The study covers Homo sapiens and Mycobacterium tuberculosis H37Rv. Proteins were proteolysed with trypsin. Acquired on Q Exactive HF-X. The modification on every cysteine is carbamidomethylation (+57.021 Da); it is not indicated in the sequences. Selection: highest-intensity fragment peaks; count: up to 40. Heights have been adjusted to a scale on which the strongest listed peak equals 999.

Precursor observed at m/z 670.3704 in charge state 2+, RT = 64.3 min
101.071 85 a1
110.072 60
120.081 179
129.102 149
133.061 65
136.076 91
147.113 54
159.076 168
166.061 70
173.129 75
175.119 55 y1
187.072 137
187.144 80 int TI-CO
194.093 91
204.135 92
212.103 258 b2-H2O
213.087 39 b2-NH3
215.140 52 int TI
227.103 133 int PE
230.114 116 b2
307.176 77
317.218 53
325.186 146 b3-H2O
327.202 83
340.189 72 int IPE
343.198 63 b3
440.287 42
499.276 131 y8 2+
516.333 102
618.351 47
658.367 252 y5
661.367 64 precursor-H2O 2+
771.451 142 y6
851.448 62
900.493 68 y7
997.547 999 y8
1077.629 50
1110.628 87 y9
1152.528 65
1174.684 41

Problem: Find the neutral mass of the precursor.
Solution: Multiplying (m/z − 1.00728) by 2 gives a neutral mass of 1338.726 Da.

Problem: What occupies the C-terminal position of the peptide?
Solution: The residue is arginine (R).

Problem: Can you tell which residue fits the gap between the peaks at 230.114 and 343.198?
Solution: For a gap of 113.084, the match is leucine or isoleucine (L/I), with residue mass 113.084.

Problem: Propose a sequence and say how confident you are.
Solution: QTIPELPWLSR
Probability correct: 99%